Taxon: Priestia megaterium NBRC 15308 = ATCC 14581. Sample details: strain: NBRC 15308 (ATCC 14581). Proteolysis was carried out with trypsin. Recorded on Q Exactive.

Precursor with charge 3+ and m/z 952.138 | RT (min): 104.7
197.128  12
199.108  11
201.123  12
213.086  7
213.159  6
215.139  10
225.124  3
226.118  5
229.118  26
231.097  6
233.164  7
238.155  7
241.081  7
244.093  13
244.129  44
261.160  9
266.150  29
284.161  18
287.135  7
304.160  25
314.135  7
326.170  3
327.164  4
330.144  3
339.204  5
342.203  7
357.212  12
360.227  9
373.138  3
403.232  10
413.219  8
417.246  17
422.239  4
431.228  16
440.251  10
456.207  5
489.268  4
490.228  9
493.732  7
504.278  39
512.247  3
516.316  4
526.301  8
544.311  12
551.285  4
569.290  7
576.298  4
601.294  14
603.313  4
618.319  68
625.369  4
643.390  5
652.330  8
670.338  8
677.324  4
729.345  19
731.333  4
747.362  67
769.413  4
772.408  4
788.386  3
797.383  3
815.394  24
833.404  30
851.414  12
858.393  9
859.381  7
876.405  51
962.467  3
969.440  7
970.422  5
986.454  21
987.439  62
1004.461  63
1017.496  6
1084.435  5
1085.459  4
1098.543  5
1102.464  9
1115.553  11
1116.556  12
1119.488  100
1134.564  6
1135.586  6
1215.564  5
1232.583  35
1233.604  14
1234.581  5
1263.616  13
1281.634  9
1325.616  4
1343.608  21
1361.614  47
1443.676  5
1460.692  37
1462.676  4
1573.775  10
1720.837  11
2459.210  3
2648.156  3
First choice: SGVLTETYPSVFIVELDQEENSLER
Confidence in the match: confident, 99%
Other possibilities: none found
Mods: none; Monoisotopic mass: 2853.3920 Da; Intensity explained: 81%; Backbone bonds with an ion: 16 of 24; Source protein: ABC transporter permease (BG04_2338, A0A0B6AP89); Position in protein: 35-59; Stretches of unproven order: S1-V3, T5-Y8, P9-V11, E24-R25
Peaks accounted for: int LT-H2O at 197.128, int SL at 201.123, int TE-H2O at 213.086, int VL at 213.159, int LT at 215.139, b3-H2O at 226.118, int VE at 229.118, int TE at 231.097, int FI-CO at 233.164, int DQ at 244.093, b3 at 244.129, int FI at 261.160, int PSV-H2O at 266.150, int PSV at 284.161, y2-NH3 at 287.135, y2 at 304.160, b4-H2O at 339.204, int IVE at 342.203, b4 at 357.212, int VFI at 360.227, y3 at 417.246, int PSVF at 431.228, b5-H2O at 440.251, int FIVE at 489.268, y8-H2O^2+ at 493.732, y4 at 504.278, int PSVFI at 544.311, b6-H2O at 569.290, y5-NH3 at 601.294, y5 at 618.319, b7-H2O at 670.338, y6-H2O at 729.345, y6 at 747.362, b8-H2O at 833.404, b8 at 851.414, y7-H2O at 858.393, y7-NH3 at 859.381, y7 at 876.405, y8-H2O at 986.454, y8-NH3 at 987.439, y8 at 1004.461, b10-H2O at 1017.496, y9-NH3 at 1102.464, b11-H2O at 1116.556, y9 at 1119.488, b11 at 1134.564, y10 at 1232.583, b12-H2O at 1263.616, b12 at 1281.634, y11-H2O at 1343.608, y11 at 1361.614, y12 at 1460.692, y13 at 1573.775, y14 at 1720.837